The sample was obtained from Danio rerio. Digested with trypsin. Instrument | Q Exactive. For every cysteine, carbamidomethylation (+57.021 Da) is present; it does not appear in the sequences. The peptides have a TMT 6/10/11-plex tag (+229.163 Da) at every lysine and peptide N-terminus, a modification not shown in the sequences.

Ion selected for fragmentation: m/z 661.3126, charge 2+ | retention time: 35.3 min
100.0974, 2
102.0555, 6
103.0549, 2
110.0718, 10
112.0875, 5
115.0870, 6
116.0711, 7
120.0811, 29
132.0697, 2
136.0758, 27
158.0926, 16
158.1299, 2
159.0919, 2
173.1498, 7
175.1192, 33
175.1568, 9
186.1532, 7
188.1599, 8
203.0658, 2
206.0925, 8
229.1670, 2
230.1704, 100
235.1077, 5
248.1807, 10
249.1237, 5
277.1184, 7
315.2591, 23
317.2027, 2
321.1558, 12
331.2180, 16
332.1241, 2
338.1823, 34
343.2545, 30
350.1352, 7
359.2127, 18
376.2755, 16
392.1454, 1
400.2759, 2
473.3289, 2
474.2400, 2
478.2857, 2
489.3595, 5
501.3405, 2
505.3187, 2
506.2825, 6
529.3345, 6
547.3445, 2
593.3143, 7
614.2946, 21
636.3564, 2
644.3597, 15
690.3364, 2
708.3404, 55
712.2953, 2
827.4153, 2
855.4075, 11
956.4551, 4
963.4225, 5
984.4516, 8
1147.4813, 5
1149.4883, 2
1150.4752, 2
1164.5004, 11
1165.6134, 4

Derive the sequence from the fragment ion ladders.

The 2+ precursor at m/z 661.3126 corresponds to a neutral mass of 1320.611 Da.

y series | from C-terminus | start H2O + H+ (19.018):
y1 175.1192: +156.1014 = R
y2 338.1823: +163.0631 = Y
y4 614.2946: +276.1123 = tentatively E + F, order unknown
y? 963.4225: +349.1279 = tentatively W + Y, order unknown
Gap from the last y ion to MH+: 358.20 = E with the terminal +229.16

b fragments, read from the N-terminus, starting with one proton (1.007):
b1 359.2127: +358.2054 = E with the terminal +229.16
b2 506.2825: +147.0698 = F
b3 593.3143: +87.0318 = S
b4 708.3404: +115.0261 = D
b5 855.4075: +147.0671 = F
b6 984.4516: +129.0441 = E
Gap between the last b ion and the whole peptide (MH+, less water): 319.16 = tentatively R + Y, order unknown

Matched to EFSDFEYR, 1320.619 Da calc.

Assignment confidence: 99%
Peaks accounted for:
102.0555 → Imm-E
112.0875 → Imm-R-NH3
120.0811 → Imm-F
136.0758 → Imm-Y
158.0926 → y1-NH3
175.1192 → y1
203.0658 → internal SD
230.1704 → cleaved tag
235.1077 → internal FS
249.1237 → internal FE-CO
277.1184 → internal FE
321.1558 → y2-NH3
331.2180 → a1
332.1241 → internal FSD-H2O
338.1823 → y2
350.1352 → internal FSD
359.2127 → b1
392.1454 → internal DFE
478.2857 → a2
506.2825 → b2
593.3143 → b3
614.2946 → y4
690.3364 → b4-H2O
708.3404 → b4
712.2953 → y5-NH3
827.4153 → a5
855.4075 → b5
956.4551 → a6
963.4225 → y7
984.4516 → b6